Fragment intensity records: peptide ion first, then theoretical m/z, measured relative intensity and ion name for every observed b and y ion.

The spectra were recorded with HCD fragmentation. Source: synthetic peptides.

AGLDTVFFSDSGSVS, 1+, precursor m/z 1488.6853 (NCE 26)
(205.118 4) "y2",(357.177 24) "b4",(436.204 5) "y5",
(458.225 14) "b5",(557.293 53) "b6",(638.263 19) "y7",
(704.361 76) "b7",(785.331 65) "y8",(851.430 74) "b8",
(932.400 100) "y9",(938.462 31) "b9",(1031.468 13) "y10",
(1053.489 55) "b10",(1132.516 7) "y11",(1140.521 29) "b11",
(1197.542 25) "b12",(1284.574 29) "b13",(1383.643 31) "b14"

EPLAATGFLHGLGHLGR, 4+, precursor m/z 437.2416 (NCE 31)
(175.119 6) "y1",(227.103 2) "b2",(232.140 16) "y2",
(241.645 8) "y4(2+)",(270.156 5) "y5(2+)",(282.828 9) "y8(3+)",
(320.523 4) "y9(3+)",(326.698 1) "y6(2+)",(345.224 24) "y3",
(355.209 18) "y7(2+)",(369.545 6) "y10(3+)",(388.553 13) "y11(3+)",
(411.224 1) "b4",(422.235 20) "y12(3+)",(423.738 100) "y8(2+)",
(445.914 4) "y13(3+)",(480.280 24) "y9(2+)",(482.283 9) "y4",
(539.305 31) "y5",(553.815 14) "y10(2+)",(582.325 62) "y11(2+)",
(632.838 49) "b13(2+)",(652.389 15) "y6",(668.368 23) "y13(2+)",
(703.886 12) "y14(2+)",(709.410 81) "y7",(846.469 33) "y8",
(959.553 6) "y9",(1163.643 2) "y11"

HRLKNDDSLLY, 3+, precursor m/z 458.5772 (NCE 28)
(182.081 46) "y1",(294.167 4) "b2",(295.165 7) "y2",
(382.712 1) "b6(2+)",(407.251 2) "b3",(440.225 4) "b7(2+)",
(483.741 17) "b8(2+)",(484.240 7) "y8(2+)",(535.346 1) "b4",
(540.283 100) "b9(2+)",(540.782 50) "y9(2+)",(596.825 41) "b10(2+)",
(764.416 1) "b6",(879.443 2) "b7",(1079.559 2) "b9",
(1080.557 1) "y9"

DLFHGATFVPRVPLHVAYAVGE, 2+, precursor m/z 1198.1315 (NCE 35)
(148.060 4) "y1",(205.082 6) "y2",(229.118 17) "b2",
(304.150 6) "y3",(375.187 2) "y4",(376.187 4) "b3",
(513.246 43) "b4",(538.251 2) "y5",(570.267 36) "b5",
(609.288 1) "y6",(621.325 3) "b11(2+)",(641.304 39) "b6",
(670.859 8) "b12(2+)",(708.356 1) "y7",(719.385 7) "b13(2+)",
(742.352 17) "b7",(775.928 14) "b14(2+)",(844.457 100) "b15(2+)",
(845.415 6) "y8",(889.420 16) "b8",(893.991 54) "b16(2+)",
(929.510 80) "b17(2+)",(942.012 2) "y18(2+)",(988.489 31) "b9",
(1010.542 7) "y19(2+)",(1011.041 43) "b18(2+)",(1046.560 37) "b19(2+)",
(1055.552 5) "y10",(1096.094 9) "b20(2+)",(1124.605 3) "b21(2+)",
(1241.643 4) "b11",(1340.711 6) "b12",(1407.774 16) "y13",
(1506.843 2) "y14"

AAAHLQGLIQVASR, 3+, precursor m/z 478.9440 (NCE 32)
(143.081 2) "b2",(175.119 11) "y1",(216.632 1) "y4(2+)",
(262.151 12) "y2",(280.661 1) "y5(2+)",(325.174 3) "b7(2+)",
(333.188 55) "y3",(337.203 3) "y6(2+)",(351.178 10) "b4",
(381.716 5) "b8(2+)",(432.257 76) "y4",(438.259 1) "b9(2+)",
(464.262 14) "b5",(560.315 100) "y5",(592.320 12) "b6",
(611.357 1) "y11(2+)",(649.342 52) "b7",(673.399 24) "y6",
(762.426 80) "b8",(843.505 2) "y8",(875.510 17) "b9",
(1003.568 5) "b10",(1084.647 1) "y10"

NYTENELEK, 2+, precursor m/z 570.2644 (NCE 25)
(147.113 5) "y1",(276.155 5) "y2",(278.114 37) "b2",
(379.161 5) "b3",(389.239 4) "y3",(431.711 3) "y7(2+)",
(513.243 11) "y8(2+)",(518.282 2) "y4",(632.325 10) "y5",
(761.368 23) "y6",(862.415 100) "y7",(1025.479 3) "y8"

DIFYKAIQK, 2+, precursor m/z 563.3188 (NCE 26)
(147.113 16) "y1",(229.118 35) "b2",(275.171 7) "y2",
(375.729 3) "y6(2+)",(376.187 19) "b3",(388.255 6) "y3",
(449.263 100) "y7(2+)",(459.293 16) "y4",(505.805 22) "y8(2+)",
(539.250 5) "b4",(587.388 25) "y5",(667.345 2) "b5",
(738.382 10) "b6",(750.451 47) "y6",(851.466 12) "b7",
(897.519 71) "y7",(979.525 8) "b8"

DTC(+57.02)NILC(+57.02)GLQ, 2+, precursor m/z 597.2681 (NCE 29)
(147.076 100) "y1",(217.082 5) "b2",(260.160 16) "y2",
(317.182 9) "y3",(377.113 4) "b3",(477.213 20) "y4",
(491.155 14) "b4",(590.297 24) "y5",(604.240 29) "b5",
(703.381 2) "y6",(717.324 8) "b6",(817.424 1) "y7",
(877.354 3) "b7",(934.376 11) "b8",(1047.460 4) "b9"

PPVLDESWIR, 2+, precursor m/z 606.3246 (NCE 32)
(175.119 23) "y1",(195.113 11) "b2",(288.203 4) "y2",
(294.181 17) "b3",(407.265 11) "b4",(459.738 1) "y7(2+)",
(474.282 3) "y3",(509.272 1) "y8(2+)",(522.292 11) "b5",
(557.798 89) "y9(2+)",(561.314 19) "y4",(651.335 4) "b6",
(690.357 33) "y5",(738.367 4) "b7",(805.384 48) "y6",
(918.468 100) "y7",(924.446 4) "b8",(1017.536 43) "y8",
(1037.530 2) "b9",(1114.589 77) "y9"

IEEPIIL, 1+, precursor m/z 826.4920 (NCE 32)
(243.134 91) "b2",(245.186 62) "y2",(372.177 54) "b3",
(455.323 100) "y4",(469.229 58) "b4",(582.313 54) "b5",
(695.397 22) "b6"

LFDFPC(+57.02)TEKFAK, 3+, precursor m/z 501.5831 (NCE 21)
(261.160 14) "b2",(376.187 3) "b3",(490.747 24) "y8(2+)",
(564.281 16) "y9(2+)",(621.795 100) "y10(2+)",(695.329 46) "y11(2+)",
(980.487 5) "y8"

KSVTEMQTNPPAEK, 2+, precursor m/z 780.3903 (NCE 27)
(444.245 25) "y4",(541.298 100) "y5",(756.389 12) "y7",
(1015.488 25) "y9",(1019.483 50) "b9",(1245.578 25) "y11",
(1431.678 12) "y13"

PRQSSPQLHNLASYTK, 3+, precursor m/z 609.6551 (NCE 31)
(147.113 76) "y1",(248.160 43) "y2",(391.201 61) "b7(2+)",
(411.224 8) "y3",(447.743 12) "b8(2+)",(467.243 61) "y8(2+)",
(498.256 8) "y4",(516.273 57) "b9(2+)",(523.785 8) "y9(2+)",
(556.284 45) "b5",(569.293 33) "y5",(573.294 92) "b10(2+)",
(629.836 45) "b11(2+)",(636.341 22) "y11(2+)",(665.355 59) "b12(2+)",
(682.377 31) "y6",(708.871 63) "b13(2+)",(781.395 100) "b7",
(787.402 8) "y14(2+)",(790.402 27) "b14(2+)",(796.420 82) "y7",
(840.926 12) "b15(2+)",(894.479 76) "b8",(933.479 53) "y8",
(1046.563 20) "y9"

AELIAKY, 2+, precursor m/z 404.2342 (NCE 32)
(182.081 14) "y1",(201.087 100) "b2",(247.652 3) "y4(2+)",
(310.176 70) "y2",(314.171 18) "b3",(381.213 74) "y3",
(427.255 3) "b4",(494.297 36) "y4",(607.381 39) "y5",
(736.424 6) "y6"